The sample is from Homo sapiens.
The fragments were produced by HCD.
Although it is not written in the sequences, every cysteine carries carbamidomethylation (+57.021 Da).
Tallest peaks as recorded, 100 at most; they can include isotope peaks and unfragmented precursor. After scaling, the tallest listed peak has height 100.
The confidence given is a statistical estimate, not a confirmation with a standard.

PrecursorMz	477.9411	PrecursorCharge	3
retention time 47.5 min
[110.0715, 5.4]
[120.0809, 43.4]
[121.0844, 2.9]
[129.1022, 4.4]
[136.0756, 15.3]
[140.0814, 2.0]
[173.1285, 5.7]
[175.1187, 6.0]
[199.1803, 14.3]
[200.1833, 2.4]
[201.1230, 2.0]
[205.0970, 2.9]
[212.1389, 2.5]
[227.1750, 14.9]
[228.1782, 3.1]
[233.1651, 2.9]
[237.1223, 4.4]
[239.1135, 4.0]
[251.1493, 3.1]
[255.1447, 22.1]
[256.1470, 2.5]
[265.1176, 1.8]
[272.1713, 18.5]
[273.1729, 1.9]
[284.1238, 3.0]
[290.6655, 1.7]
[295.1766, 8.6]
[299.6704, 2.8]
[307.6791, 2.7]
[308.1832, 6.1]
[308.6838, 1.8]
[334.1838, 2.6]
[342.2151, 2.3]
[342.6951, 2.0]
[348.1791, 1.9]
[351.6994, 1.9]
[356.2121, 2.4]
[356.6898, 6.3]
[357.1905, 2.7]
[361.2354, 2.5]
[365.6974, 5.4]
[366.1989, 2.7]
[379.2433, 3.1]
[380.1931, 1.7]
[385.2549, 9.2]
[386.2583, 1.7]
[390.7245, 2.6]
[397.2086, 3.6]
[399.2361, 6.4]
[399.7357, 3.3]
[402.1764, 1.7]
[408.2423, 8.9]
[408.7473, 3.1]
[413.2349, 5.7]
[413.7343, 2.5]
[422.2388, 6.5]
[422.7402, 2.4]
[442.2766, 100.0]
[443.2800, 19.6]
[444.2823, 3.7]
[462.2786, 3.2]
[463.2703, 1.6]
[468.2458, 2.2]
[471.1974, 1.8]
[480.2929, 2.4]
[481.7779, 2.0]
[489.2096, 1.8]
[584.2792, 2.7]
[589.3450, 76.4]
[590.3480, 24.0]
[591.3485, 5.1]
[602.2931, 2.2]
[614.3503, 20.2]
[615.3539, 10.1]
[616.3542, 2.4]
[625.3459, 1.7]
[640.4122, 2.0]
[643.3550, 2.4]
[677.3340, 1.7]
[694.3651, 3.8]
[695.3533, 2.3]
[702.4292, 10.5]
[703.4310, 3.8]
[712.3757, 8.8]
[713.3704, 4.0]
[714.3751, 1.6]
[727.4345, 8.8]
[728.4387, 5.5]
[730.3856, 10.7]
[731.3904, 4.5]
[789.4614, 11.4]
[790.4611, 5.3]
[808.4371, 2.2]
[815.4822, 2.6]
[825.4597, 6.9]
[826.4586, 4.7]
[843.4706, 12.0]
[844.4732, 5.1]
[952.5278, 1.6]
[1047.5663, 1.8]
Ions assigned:
  110.0715 immonium H
  120.0809 immonium F
  121.0844 immonium F isotope
  136.0756 immonium Y
  173.1285 internal SL-CO
  175.1187 y_1
  201.1230 internal SL
  205.0970 internal FG
  237.1223 internal TY-CO
  239.1135 internal HT
  251.1493 internal LH
  255.1447 y_2-NH3
  256.1470 y_2-NH3 isotope
  265.1176 internal TY
  272.1713 y_2
  273.1729 y_2 isotope
  295.1766 y_5^2+
  356.6898 b_6-H2O^2+
  357.1905 b_6-H2O^2+ isotope
  361.2354 b_3-H2O
  365.6974 b_6^2+
  366.1989 b_6^2+ isotope
  379.2433 b_3
  385.2549 y_3
  386.2583 y_3 isotope
  402.1764 internal HTY
  413.2349 b_7-H2O^2+
  413.7343 b_7-H2O^2+ isotope
  422.2388 b_7^2+
  422.7402 b_7^2+ isotope
  442.2766 y_4
  443.2800 y_4 isotope
  444.2823 y_4 2nd isotope
  462.2786 b_4-H2O
  463.2703 b_4-NH3
  480.2929 b_4
  489.2096 internal HTYS
  589.3450 y_5
  590.3480 y_5 isotope
  591.3485 y_5 2nd isotope
  625.3459 b_5-H2O
  643.3550 b_5
  702.4292 y_6
  703.4310 y_6 isotope
  712.3757 b_6-H2O
  730.3856 b_6
  731.3904 b_6 isotope
  789.4614 y_7
  790.4611 y_7 isotope
  825.4597 b_7-H2O
  826.4586 b_7-H2O isotope
  843.4706 b_7
  844.4732 b_7 isotope
  952.5278 y_8
  1047.5663 b_9
Match: KLHTYSLFGLPR
Certainty: 99%
Not ruled out: none found
Mods: none | Elemental formula: C68H106N18O16 | Organism: Homo sapiens | Measured neutral mass: 1430.801 Da | Order taken from the database: K1-H3